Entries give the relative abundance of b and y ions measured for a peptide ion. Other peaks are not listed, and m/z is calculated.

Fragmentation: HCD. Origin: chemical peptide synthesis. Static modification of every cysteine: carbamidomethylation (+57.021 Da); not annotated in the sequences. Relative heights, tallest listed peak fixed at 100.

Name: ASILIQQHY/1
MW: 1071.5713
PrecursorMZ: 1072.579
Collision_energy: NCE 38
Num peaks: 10
159.076 7 b2+
272.160 83 b3+
319.140 100 y2+
385.245 76 b4+
447.199 3 y3+
498.329 9 b5+
575.257 5 y4+
626.387 3 b6+
688.341 4 y5+
801.425 2 y6+

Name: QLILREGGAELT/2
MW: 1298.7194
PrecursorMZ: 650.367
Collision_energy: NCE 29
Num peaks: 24
120.066 52 y1+
233.150 70 y2+
242.150 61 b2+
355.234 32 b3+
362.192 4 y3+
405.745 1 b7++
434.256 2 b8++
468.318 2 b4+
469.775 7 b9++
534.296 51 b10++
547.272 1 y6+
590.838 11 b11++
624.419 7 b5+
676.315 1 y7+
753.462 4 b6+
810.483 4 b7+
832.416 17 y8+
867.505 5 b8+
938.542 17 b9+
945.500 36 y9+
1058.584 56 y10+
1067.584 100 b10+
1171.668 5 y11+
1180.668 11 b11+

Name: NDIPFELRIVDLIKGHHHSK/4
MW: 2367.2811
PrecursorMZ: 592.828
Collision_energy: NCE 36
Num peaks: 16
147.113 35 y1+
230.077 100 b2+
234.145 28 y2+
343.161 36 b3+
371.204 30 y3+
415.723 24 y7++
472.265 7 y8++
508.263 18 y4+
528.807 22 y9++
643.699 10 y16+++
676.050 70 y17+++
702.343 40 y6+
826.989 6 y14++
830.438 35 y7+
891.510 7 y15++
965.044 15 y16++

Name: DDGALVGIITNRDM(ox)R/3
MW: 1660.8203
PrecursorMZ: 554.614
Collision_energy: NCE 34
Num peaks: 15
175.119 25 y1+
231.061 66 b2+
288.083 100 b3+
322.154 53 y2+
359.120 47 b4+
404.690 2 y6++
437.181 1 y3+
461.232 4 y7++
472.204 10 b5+
517.774 5 y8++
546.285 69 y9++
595.819 66 y10++
652.361 53 y11++
687.880 10 y12++
716.390 28 y13++

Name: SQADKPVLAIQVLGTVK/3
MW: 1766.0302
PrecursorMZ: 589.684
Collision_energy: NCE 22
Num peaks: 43
147.113 7 y1+
216.098 47 b2+
246.181 4 y2+
259.171 1 y5++
287.135 7 b3+
308.705 2 y6++
314.158 1 b6++
347.229 8 y3+
363.693 2 b7++
372.734 26 y7++
402.162 5 b4+
404.250 51 y4+
420.235 23 b8++
429.276 47 y8++
455.753 92 b9++
464.795 11 y9++
512.295 54 b10++
517.334 59 y5+
521.337 7 y10++
530.257 4 b5+
576.325 61 b11++
616.403 75 y6+
619.398 2 y12++
625.859 43 b12++
627.310 1 b6+
682.401 11 b13++
683.445 2 y13++
710.912 3 b14++
726.378 11 b7+
740.958 8 y14++
744.461 100 y7+
761.435 2 b15++
776.477 59 y15++
810.970 1 b16++
839.462 18 b8+
857.545 24 y8+
910.499 65 b9+
928.583 14 y9+
1023.583 12 b10+
1041.667 2 y10+
1151.642 2 b11+
1237.788 1 y12+
1250.710 1 b12+

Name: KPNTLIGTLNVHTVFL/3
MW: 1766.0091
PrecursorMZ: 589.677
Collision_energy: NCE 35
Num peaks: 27
132.102 100 y1+
226.155 12 b2+
277.668 2 b5++
279.170 63 y2+
340.198 4 b3+
358.211 2 y6++
413.245 3 b8++
441.246 13 b4+
526.809 5 b10++
554.330 44 b5+
576.343 5 b11++
616.345 9 y5+
644.872 36 b12++
663.893 4 y12++
667.414 27 b6+
695.396 57 b13++
714.417 5 y13++
715.414 4 y6+
724.435 16 b7+
744.930 13 b14++
818.464 16 b15++
825.483 22 b8+
829.457 8 y7+
938.567 6 b9+
942.541 4 y8+
1052.610 9 b10+
1151.678 24 b11+

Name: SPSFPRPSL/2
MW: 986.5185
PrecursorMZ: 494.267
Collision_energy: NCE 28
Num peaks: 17
132.102 9 y1+
185.092 30 b2+
219.134 5 y2+
272.124 10 b3+
285.174 6 y5++
316.187 4 y3+
358.708 2 y6++
385.203 2 b7++
419.193 3 b4+
428.719 3 b8++
450.751 44 y8++
472.288 4 y4+
569.341 100 y5+
672.346 3 b6+
716.409 28 y6+
803.441 73 y7+
856.431 3 b8+

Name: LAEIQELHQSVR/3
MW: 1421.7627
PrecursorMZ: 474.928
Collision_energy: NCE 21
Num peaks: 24
175.119 1 y1+
185.128 28 b2+
274.187 1 y2+
313.672 2 y5++
314.171 8 b3+
361.219 1 y3+
370.214 3 y6++
427.255 1 b4+
434.735 4 y7++
467.753 1 b8++
489.278 3 y4+
498.765 14 y8++
555.307 25 y9++
555.314 25 b5+
575.299 1 b10++
619.828 100 y10++
624.833 1 b11++
626.337 3 y5+
655.347 56 y11++
684.356 1 b6+
739.421 1 y6+
797.440 1 b7+
868.464 1 y7+
996.522 1 y8+

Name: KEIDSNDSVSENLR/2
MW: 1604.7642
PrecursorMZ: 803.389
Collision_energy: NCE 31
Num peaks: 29
175.119 17 y1+
258.145 22 b2+
288.203 7 y2+
371.229 37 b3+
402.246 19 y3+
445.199 1 b8++
486.256 45 b4+
531.289 12 y4+
538.249 1 b10++
573.288 8 b5+
618.321 57 y5+
674.821 3 y12++
687.331 5 b6+
717.389 17 y6+
739.342 3 y13++
802.358 24 b7+
804.421 80 y7+
889.390 3 b8+
919.448 37 y8+
988.458 10 b9+
1033.491 36 y9+
1075.490 3 b10+
1120.523 96 y10+
1204.533 3 b11+
1235.550 100 y11+
1318.576 4 b12+
1348.634 91 y12+
1431.660 2 b13+
1477.677 46 y13+

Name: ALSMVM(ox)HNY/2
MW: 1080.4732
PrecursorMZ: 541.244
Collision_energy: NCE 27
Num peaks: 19
182.081 10 y1+
185.128 63 b2+
272.160 22 b3+
296.124 4 y2+
340.147 4 y5++
403.201 3 b4+
405.667 5 y6++
433.183 27 y3+
449.183 17 y7++
450.707 1 b8++
502.269 2 b5+
505.725 7 y8++
580.218 27 y4+
649.305 1 b6+
679.287 38 y5+
786.364 1 b7+
810.327 19 y6+
897.359 100 y7+
1010.443 1 y8+

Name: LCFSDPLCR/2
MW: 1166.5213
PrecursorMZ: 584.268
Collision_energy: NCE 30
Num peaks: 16
175.119 5 y1+
273.147 1 y4++
274.122 46 b2+
335.150 3 y2+
421.190 4 b3+
447.711 1 y7++
448.234 1 y3+
508.222 1 b4+
527.726 9 y8++
545.286 99 y4+
623.249 1 b5+
660.313 11 y5+
720.302 1 b6+
747.345 44 y6+
894.414 100 y7+
1054.444 10 y8+

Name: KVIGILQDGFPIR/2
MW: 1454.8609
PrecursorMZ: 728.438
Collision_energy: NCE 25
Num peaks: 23
175.119 21 y1+
228.171 27 b2+
341.255 40 b3+
385.256 40 y3+
398.276 8 b4+
511.360 53 b5+
532.324 7 y4+
589.346 57 y5+
614.856 48 y11++
624.444 28 b6+
664.390 14 y12++
704.373 29 y6+
752.503 14 b7+
832.431 50 y7+
867.530 33 b8+
924.551 4 b9+
945.515 95 y8+
1058.599 16 y9+
1071.620 22 b10+
1115.621 100 y10+
1228.705 98 y11+
1281.757 11 b12+
1327.773 26 y12+

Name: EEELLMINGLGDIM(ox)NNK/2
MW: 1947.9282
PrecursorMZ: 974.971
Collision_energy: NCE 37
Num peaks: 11
147.113 22 y1+
259.092 100 b2+
261.156 17 y2+
375.199 37 y3+
388.135 84 b3+
501.219 45 b4+
522.234 43 y4+
635.318 44 y5+
807.367 42 y7+
977.472 15 y9+
1091.515 14 y10+